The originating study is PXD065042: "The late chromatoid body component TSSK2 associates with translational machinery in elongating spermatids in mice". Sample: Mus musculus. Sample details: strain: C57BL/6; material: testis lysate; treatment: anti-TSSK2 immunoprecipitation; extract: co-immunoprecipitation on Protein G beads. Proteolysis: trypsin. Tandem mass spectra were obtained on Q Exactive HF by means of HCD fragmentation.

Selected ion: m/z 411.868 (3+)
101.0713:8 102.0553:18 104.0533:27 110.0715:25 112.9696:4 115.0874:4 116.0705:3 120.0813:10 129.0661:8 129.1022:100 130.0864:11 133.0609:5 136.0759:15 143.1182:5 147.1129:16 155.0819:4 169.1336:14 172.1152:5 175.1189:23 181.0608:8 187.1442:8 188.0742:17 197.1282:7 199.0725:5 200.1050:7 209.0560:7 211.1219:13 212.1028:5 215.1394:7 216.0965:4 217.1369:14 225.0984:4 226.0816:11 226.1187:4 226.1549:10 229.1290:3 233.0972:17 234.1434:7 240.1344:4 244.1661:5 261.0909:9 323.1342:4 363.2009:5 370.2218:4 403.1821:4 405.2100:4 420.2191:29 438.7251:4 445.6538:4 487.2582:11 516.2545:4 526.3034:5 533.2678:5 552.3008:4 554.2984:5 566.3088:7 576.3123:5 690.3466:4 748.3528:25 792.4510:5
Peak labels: [(175.1189, "y1"), (363.2009, "y3"), (420.2191, "y4"), (576.3123, "y6"), (748.3528, "y8"), (438.7251, "y9^2"), (487.2582, "y10^2"), (261.0909, "b2"), (233.0972, "a2"), (102.0553, "imm(E)"), (104.0533, "imm(M)")]
Ranking:
- MEPKGDGVGSTR (confident, 99%)
Mods: none
Molecular formula: C49H84N16O19S
Matched intensity: 28%
Bond coverage: 7 of 11
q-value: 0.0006
Protein's organism: Mus musculus
Measured neutral mass: 1232.582 Da
Stretches of unproven order: M1-E2, G5-D6, G7-V8, S10-T11